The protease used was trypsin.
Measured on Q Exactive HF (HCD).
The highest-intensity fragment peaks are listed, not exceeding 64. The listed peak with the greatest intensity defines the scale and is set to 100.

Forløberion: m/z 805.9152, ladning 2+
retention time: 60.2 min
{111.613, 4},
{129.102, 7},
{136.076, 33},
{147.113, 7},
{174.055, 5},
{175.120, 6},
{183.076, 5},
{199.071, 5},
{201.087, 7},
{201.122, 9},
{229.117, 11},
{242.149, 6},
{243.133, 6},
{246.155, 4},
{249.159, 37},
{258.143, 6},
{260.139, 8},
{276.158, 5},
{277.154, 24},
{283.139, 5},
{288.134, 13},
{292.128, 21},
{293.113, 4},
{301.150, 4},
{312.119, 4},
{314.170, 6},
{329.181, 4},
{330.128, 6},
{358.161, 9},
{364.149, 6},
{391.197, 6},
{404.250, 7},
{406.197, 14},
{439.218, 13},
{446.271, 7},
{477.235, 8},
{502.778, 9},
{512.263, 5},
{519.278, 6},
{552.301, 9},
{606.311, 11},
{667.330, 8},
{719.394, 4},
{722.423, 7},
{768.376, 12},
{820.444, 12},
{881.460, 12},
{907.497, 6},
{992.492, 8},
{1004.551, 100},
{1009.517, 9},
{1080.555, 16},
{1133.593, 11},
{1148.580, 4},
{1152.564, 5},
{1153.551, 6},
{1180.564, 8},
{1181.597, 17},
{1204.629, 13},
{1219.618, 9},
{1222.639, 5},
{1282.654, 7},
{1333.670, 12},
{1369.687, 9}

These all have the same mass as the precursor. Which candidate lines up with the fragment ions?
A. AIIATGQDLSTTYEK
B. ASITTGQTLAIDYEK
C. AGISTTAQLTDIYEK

AGISTTAQLTDIYEK, candidate C. Matching the b and y ions to the spectrum gives 3 for A, 5 for B and 14 for C.

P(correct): 99%
Peak annotations:
129.102	y1-H2O
136.076	imm Y
147.113	y1
242.149	b3
258.143	y2-H2O
276.158	y2
283.139	internal TAQ-H2O
301.150	internal TAQ
329.181	b4
406.197	internal IYE
439.218	y3
552.301	y4
667.330	y5
768.376	y6
881.460	y7
992.492	y8-NH3
1009.517	y8
1080.555	y9
1181.597	y10
1282.654	y11
1369.687	y12